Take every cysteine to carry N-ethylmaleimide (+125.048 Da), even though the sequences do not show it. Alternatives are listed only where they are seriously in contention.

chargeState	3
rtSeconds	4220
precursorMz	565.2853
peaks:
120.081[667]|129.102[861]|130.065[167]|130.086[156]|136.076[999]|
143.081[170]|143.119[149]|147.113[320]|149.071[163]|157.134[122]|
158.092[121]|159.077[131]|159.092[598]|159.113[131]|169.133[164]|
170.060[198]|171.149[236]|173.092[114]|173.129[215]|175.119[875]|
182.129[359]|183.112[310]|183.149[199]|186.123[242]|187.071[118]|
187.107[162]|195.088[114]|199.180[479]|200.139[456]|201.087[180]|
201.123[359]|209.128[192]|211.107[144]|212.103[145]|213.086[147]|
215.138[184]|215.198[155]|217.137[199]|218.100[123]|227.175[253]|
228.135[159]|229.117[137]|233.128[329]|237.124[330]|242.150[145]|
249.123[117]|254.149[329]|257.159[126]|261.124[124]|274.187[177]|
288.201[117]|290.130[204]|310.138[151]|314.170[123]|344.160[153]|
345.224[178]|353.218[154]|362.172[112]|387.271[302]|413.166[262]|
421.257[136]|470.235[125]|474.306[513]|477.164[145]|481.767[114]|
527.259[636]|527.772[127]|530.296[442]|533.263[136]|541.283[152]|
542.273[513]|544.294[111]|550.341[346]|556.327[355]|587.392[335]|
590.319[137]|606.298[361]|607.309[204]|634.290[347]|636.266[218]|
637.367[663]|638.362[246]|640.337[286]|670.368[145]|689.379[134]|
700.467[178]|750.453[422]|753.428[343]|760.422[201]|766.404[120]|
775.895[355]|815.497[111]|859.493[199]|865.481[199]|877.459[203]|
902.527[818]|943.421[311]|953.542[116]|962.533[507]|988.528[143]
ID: WMYPYTVLLGHEGK (confidence 90%)
PTMs: none
Share of listed intensity explained: 19%
Cleavages seen: 6 of 13
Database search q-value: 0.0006
Protein's organism: Rattus norvegicus
Measured neutral mass: 1692.834 Da
Order not shown by the fragments: W1-Y5, T6-V7, H11-G13
Peak identities: 147.113 y1, 470.235 y4, 527.259 y5, 640.337 y6, 753.428 y7, 953.542 y9, 129.102 y1-18, 130.086 y1-17, 186.123 y2-18, 187.107 y2-17, 290.130 a2, 136.076 immonium Y, 159.092 immonium W

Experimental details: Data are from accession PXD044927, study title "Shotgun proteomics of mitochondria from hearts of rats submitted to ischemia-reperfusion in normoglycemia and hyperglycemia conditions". organism=Rattus norvegicus. Sample details: material: cardiac mitochondria; treatment: ex vivo ischemia-reperfusion; medium: hyperglycemic Krebs-Henseleit buffer. Protein digestion was performed with trypsin. Acquisition was done on Q Exactive HF.